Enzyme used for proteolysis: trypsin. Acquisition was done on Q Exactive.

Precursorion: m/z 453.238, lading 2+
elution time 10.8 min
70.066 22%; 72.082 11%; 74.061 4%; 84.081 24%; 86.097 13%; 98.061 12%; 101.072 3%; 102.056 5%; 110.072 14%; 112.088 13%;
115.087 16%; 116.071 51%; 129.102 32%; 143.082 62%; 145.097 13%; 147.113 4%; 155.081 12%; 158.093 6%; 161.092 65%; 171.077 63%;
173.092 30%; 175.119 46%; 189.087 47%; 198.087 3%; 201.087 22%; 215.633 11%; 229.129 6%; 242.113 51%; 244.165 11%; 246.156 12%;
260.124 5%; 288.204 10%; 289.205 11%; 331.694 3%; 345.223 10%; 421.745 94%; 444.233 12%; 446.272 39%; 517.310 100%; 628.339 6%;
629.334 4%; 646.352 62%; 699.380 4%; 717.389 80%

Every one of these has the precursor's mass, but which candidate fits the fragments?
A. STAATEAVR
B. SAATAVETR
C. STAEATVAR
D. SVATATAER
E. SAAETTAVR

C (STAEATVAR). Matched b and y ions per candidate: 6 for A, 1 for B, 9 for C, 1 for D and 3 for E.

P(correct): 99%
Peak annotations:
517.310: y5
717.389: y7
161.092: a2
171.077: b2-H2O
646.352: y6
242.113: b3-H2O
189.087: b2
175.119: y1
446.272: y4
173.092: int(TA)
201.087: int(AE)
112.088: R-NH3 immonium
145.097: int(TA-CO)
246.156: y2
444.233: parent-H2O++
155.081: int(TA-H2O)
72.082: V immonium
345.223: y3
628.339: y6-H2O
158.093: y1-NH3
229.129: y2-NH3
102.056: E immonium
260.124: b3
699.380: y7-H2O
74.061: T immonium